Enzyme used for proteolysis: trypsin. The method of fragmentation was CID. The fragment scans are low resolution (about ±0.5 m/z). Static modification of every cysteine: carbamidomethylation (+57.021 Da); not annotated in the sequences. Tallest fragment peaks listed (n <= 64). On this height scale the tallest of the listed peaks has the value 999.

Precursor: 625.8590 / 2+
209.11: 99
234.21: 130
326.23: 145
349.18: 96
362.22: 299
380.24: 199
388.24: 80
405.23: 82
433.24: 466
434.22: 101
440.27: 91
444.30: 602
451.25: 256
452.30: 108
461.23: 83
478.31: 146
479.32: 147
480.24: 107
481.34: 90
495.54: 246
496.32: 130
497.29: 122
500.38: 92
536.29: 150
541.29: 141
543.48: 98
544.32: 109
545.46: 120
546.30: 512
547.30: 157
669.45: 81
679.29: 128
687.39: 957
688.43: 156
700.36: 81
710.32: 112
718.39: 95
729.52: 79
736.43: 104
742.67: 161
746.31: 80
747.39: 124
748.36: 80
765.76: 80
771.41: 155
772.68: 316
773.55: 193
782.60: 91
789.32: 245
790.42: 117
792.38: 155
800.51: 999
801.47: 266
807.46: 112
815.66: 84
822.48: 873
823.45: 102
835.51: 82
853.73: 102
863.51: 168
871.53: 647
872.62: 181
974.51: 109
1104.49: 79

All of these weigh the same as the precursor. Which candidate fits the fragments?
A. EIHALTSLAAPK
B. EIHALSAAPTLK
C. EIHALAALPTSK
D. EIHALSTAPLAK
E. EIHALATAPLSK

Pick E, EIHALATAPLSK. In terms of matched b and y ions, the counts are 7 for A, 8 for B, 8 for C, 9 for D and 11 for E.

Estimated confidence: almost certain
Annotation: y2 234.21, y4 444.30, y7 687.39, y8 800.51, y9 871.53, b3 380.24, b4 451.25, b7 736.43, b8 807.46, b11 1104.49, y7-H2O 669.45, b3-H2O 362.22, b4-H2O 433.24, b5-H2O 546.30, b7-H2O 718.39, a5 536.29, b4-H2O 13C 434.22, b4 13C 452.30, b5-H2O 13C 547.30, y7 13C 688.43, y8 13C 801.47, y9 13C 872.62